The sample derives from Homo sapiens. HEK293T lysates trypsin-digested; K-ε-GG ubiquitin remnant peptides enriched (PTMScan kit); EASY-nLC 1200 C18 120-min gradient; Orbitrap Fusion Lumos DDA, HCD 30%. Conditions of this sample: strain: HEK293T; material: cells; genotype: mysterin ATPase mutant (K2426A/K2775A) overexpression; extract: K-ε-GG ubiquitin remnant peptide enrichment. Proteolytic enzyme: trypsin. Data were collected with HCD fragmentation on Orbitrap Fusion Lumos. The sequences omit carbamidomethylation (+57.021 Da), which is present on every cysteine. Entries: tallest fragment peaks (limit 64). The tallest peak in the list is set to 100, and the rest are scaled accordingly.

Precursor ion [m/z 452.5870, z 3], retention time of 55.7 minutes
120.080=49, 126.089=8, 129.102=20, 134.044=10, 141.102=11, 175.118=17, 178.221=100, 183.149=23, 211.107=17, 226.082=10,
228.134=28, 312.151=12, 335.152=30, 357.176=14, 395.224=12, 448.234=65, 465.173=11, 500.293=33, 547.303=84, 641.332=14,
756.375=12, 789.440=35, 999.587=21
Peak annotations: 175.118 = y1+ +R; 335.152 = y2+ +C; 448.234 = y3+ +L; 547.303 = y4+ +V; 789.440 = y5+ +K[GG]; 395.224 = y5++; 999.587 = y7+ +PI; 500.293 = y7++; 228.134 = b2+ +LN; 357.176 = b3+ +E; 211.107 = b2-NH3+
ID: LNEPIK[GG]VLCR
Confidence: high, 99%
Modifications: a diglycine remnant of ubiquitin on K6
Molecular formula: C58H102N18O17S
Theoretical neutral mass: 1354.7391 Da
Error: +0.0 ppm
Backbone bonds with an ion: 7 of 9
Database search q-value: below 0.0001
Organism: Homo sapiens